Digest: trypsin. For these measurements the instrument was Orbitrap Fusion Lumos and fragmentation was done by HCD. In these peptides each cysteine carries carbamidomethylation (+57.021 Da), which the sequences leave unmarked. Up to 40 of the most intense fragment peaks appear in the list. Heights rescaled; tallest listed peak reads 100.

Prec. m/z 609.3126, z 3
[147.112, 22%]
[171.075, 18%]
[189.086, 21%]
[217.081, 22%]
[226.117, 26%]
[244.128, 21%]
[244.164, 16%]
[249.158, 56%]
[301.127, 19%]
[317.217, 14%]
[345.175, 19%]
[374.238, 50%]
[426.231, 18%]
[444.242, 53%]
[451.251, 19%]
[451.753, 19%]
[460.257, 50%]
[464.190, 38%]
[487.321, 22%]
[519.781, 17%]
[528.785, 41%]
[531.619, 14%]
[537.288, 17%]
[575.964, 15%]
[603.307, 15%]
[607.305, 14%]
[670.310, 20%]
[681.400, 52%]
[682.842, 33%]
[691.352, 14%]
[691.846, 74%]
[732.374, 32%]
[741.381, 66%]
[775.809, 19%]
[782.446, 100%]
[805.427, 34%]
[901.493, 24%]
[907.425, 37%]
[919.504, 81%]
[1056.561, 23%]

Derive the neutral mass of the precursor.
The m/z less the proton mass (1.00728), all multiplied by 3, is 1824.916 Da.

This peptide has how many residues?
A total of 16 residues.

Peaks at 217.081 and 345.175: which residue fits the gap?
Gap: 128.094 | Match: lysine (K) | Residue mass: 128.095

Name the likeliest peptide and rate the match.
1. TDKVYYHHTGHIGGIK (confident)

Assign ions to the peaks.
y1 at 147.112; a2 at 189.086; b2 at 217.081; int(DK) at 244.128; y5(2+) at 244.164; int(YH) at 301.127; y3 at 317.217; b3 at 345.175; y4 at 374.238; b4-H2O at 426.231; b4 at 444.242; y9-H2O(2+) at 451.251; y9-H2O(2+) isotope at 451.753; y9(2+) at 460.257; int(YYH) at 464.190; y5 at 487.321; y10-H2O(2+) at 519.781; y10(2+) at 528.785; y14(3+) at 537.288; parent-H2O(3+) at 603.307; b5 at 607.305; b11(2+) at 670.310; y7 at 681.400; y12-H2O(2+) at 682.842; y12(2+) at 691.846; y13-H2O(2+) at 732.374; y13(2+) at 741.381; y8 at 782.446; y14(2+) at 805.427; y9-H2O at 901.493; b7 at 907.425; y9 at 919.504; y10 at 1056.561